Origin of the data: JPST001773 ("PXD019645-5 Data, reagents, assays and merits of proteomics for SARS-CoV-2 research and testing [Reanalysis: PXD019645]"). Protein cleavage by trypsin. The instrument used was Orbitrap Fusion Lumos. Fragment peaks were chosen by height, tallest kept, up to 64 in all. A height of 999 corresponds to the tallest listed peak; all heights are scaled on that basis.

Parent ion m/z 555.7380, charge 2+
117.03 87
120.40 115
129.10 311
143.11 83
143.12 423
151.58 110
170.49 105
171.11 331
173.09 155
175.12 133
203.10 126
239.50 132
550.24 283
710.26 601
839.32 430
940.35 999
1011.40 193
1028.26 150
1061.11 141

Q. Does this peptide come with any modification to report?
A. Yes, the peptide bears carbamidomethylation on C5 and carbamidomethylation on C7.

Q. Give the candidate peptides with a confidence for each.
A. {"VATEC[Carbamidomethyl]SC[Carbamidomethyl]QR": "confident, 99%"}

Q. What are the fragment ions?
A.
- y(1), 175.12
- y(4), 550.24
- y(5), 710.26
- y(6), 839.32
- y(7), 940.35
- y(8), 1011.40
- b(2), 171.11
- a(2), 143.12
- internal-AT, 173.09